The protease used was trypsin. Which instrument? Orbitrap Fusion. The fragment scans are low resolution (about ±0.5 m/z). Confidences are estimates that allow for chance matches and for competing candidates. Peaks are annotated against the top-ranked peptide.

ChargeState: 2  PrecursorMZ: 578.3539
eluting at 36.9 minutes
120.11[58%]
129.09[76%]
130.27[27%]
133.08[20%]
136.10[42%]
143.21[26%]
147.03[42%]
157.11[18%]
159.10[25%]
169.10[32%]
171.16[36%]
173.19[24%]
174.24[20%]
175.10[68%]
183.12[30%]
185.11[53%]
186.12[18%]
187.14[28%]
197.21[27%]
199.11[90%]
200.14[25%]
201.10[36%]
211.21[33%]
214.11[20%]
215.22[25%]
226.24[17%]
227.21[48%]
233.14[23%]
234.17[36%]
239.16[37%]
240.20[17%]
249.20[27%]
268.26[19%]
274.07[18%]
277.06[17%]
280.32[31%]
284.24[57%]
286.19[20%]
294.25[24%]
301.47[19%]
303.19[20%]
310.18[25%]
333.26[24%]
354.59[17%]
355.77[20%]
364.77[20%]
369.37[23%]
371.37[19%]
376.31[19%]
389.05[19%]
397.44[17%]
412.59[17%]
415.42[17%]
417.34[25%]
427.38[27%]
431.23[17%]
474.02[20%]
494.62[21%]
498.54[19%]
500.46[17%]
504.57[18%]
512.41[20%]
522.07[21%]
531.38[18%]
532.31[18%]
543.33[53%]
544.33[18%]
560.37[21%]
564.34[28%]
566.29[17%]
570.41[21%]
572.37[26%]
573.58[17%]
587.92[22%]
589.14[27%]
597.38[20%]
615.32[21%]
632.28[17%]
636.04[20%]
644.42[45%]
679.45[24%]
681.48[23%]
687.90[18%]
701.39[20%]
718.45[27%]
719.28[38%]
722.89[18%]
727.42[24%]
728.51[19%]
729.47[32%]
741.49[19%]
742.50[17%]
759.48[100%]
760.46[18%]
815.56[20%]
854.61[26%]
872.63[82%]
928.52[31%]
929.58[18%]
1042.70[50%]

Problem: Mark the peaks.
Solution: 147.03 y1 +K, 234.17 y2 +S, 333.26 y3 +V, 543.33 y5 +PI, 644.42 y6 +T, 759.48 y7 +D, 872.63 y8 +L, 1042.70 y10 +GL, 522.07 y10^2+, 171.16 b2 +IG, 284.24 b3 +L, 397.44 b4 +L, 512.41 b5 +D, 129.09 y1-H2O, 741.49 y7-H2O, 143.21 a2, 369.37 a4, 544.33 y5 M+1, 760.46 y7 M+1

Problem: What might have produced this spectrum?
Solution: IGLLDTPIVSK
How sure: almost certain, 99%

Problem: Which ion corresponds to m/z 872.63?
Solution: The identity of the m/z 872.63 peak is y8: the last 8 residues (LDTPIVSK), charge 1+.

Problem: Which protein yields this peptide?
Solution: UDP-N-acetylmuramoyl-tripeptide--D-alanyl-D-alanine ligase (murF, P57315), residues 306 to 316.